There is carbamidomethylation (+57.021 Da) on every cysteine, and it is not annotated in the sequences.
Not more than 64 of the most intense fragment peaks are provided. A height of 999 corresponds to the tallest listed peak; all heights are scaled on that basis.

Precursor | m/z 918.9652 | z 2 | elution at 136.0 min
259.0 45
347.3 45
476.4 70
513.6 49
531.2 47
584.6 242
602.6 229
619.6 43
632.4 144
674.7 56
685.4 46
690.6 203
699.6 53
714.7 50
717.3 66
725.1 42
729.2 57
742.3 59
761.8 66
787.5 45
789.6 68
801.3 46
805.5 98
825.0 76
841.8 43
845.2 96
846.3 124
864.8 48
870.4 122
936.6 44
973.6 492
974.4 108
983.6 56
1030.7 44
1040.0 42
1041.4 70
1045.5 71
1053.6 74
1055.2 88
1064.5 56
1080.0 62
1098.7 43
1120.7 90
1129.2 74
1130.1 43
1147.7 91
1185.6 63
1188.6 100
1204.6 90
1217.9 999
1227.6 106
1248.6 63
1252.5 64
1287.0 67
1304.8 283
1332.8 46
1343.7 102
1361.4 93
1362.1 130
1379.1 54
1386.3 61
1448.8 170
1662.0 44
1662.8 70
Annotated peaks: 347.3 (y3 +DGR), 690.6 (y6 +TLE), 789.6 (y7 +V), 973.6 (y9 +PS), 1120.7 (y10 +F), 1217.9 (y11 +P), 1304.8 (y12 +S), 1448.8 (y14 +SG), 725.1 (y14++), 717.3 (b8), 864.8 (b9 +F), 1147.7 (b12 +PSV), 1248.6 (b13 +T), 1662.8 (b17), 602.6 (b7-H2O), 699.6 (b8-H2O), 1030.7 (b11-H2O), 1343.7 (b14-H2O or y13-H2O), 1362.1 (y13 or b14)
Best hit: GIFASGSPFPSVTLEDGR (confidence 99%)
Modifications: none
Formula: C82H125N21O27
Error: +5.7 ppm
Share of listed intensity explained: 50%
Backbone bonds with an ion: 10 of 17
Protein match: Malic enzyme (ME3, A0AAA9S9H4)

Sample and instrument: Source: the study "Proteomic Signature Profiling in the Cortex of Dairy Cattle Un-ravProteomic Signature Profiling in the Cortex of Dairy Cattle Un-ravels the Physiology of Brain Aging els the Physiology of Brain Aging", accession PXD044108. Sample from Bos taurus. Sample details: material: brain cortex; health: healthy; treatment: adult (7-12 years). The digesting enzyme was trypsin. The spectra come from LTQ Orbitrap, and fragmentation was by CID. Fragments were measured at unit resolution, so match them within 0.5 m/z.